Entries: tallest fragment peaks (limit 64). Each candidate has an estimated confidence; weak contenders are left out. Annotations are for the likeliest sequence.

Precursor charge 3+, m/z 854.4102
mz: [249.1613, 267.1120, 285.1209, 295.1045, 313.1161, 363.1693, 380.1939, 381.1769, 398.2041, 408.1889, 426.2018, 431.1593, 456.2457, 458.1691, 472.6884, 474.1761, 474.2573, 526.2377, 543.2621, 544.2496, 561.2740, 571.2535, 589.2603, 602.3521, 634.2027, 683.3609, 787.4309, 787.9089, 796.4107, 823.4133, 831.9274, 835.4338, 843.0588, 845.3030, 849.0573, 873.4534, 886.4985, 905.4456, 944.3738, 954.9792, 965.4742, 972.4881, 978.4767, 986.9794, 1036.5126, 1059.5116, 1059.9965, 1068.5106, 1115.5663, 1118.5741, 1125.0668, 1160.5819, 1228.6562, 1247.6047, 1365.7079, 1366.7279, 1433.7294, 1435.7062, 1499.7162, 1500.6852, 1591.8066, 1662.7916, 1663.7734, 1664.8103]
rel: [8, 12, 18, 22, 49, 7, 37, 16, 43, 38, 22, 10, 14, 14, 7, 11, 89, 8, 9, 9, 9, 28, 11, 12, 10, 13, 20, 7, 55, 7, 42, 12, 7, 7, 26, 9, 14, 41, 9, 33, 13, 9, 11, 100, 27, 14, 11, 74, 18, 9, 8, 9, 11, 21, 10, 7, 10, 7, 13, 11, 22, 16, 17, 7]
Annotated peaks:
474.26,y4
602.35,y5 +K
787.43,y7 +NA
886.50,y8 +V
1115.57,y10 +ND
1228.66,y11 +L
1365.71,y12 +H
683.36,y12^2+
1591.81,y14 +PE
796.41,y14^2+
831.93,y15^2+ +A
905.45,y16^2+ +M(ox)
986.98,y17^2+ +Y
1068.51,y18^2+ +Y
1125.07,y19^2+ +L
313.12,b4
426.20,b5 +L
589.26,b6 +Y
456.25,y4-H2O
823.41,y15-NH3^2+
954.98,y17-CH4SO^2+
978.48,y17-NH3^2+
1036.51,y18-CH4SO^2+
1059.51,y18-H2O^2+
1060.00,y18-NH3^2+
295.10,b4-H2O
408.19,b5-H2O
571.25,b6-H2O
285.12,a4
398.20,a5
380.19,int. EHL
Suggested sequence: N(-nh3)GGTLYYM(ox)APEHLNDVNAKPTEK
P(correct): 0.70
Other possibilities: none

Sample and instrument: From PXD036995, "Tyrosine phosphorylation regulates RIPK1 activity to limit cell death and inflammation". Sample species: Homo sapiens. Conditions of this sample: strain: HEK293T; material: cells; genotype: overexpression of Flag-tagged human RIPK1; treatment: anti-Flag pull-down of Flag-RIPK1; extract: anti-Flag immunoprecipitate, in-gel tryptic digest. Proteolysis: trypsin. The spectra come from Orbitrap Fusion, and fragmentation was by HCD.